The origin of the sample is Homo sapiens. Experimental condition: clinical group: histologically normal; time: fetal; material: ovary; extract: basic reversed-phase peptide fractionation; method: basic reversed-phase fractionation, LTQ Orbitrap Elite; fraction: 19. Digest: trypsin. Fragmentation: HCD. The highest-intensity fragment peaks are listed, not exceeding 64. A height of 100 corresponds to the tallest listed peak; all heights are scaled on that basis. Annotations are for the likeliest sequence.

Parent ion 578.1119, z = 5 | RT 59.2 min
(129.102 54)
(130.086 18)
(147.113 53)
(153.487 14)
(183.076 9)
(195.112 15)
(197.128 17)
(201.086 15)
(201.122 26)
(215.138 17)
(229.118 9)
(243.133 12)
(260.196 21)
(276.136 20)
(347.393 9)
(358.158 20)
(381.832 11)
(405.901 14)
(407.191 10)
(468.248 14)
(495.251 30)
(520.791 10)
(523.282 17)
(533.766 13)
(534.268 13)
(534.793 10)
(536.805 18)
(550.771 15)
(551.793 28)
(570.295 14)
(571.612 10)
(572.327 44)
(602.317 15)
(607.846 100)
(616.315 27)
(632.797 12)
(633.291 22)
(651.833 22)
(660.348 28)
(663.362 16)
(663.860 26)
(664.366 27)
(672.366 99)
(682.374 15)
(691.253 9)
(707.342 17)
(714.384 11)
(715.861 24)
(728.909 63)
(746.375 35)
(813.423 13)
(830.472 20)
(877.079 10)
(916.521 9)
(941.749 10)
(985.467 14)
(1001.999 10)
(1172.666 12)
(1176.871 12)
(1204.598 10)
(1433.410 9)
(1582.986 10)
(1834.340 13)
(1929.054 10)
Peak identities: y(11)++ = 607.846; y(12)++ = 672.366; y(13)++ = 728.909; y(1)-H2O+ = 129.102; y(1)+ = 147.113; y(10)++ = 572.327; b(6)+ = 746.375; b(8)++ = 495.251; b(9)++ = 551.793; y(12)-NH3++ M+1 = 664.366; b(10)++ = 616.315; y(12)-NH3++ = 663.860; int(ID-CO) = 201.122; b(12)++ = 715.861; b(5)+ = 633.291; b(11)++ = 651.833; y(2)+ = 260.196; y(7)+ = 830.472; int(EID) = 358.158; b(2)+ = 276.136; y(1)-NH3+ = 130.086; y(9)++ = 536.805; int(EI-CO) = 215.138; y(12)-H2O++ = 663.362; int(EA) = 201.086; b(6)-CH4SO+ = 682.374; int(EI) = 243.133; y(19)+++ = 714.384; int(ID) = 229.118; int(EA-H2O) = 183.076
Candidate: KM(ox)EIDLKDLEAQIEAANKARDEVIK (confidence 99%)
Mods: oxidation on M2 | Chemical formula: C123H212N34O43S | Source protein: Myosin-10 (MYH10, P35580) | Residues: 1621-1645 | Organism: Homo sapiens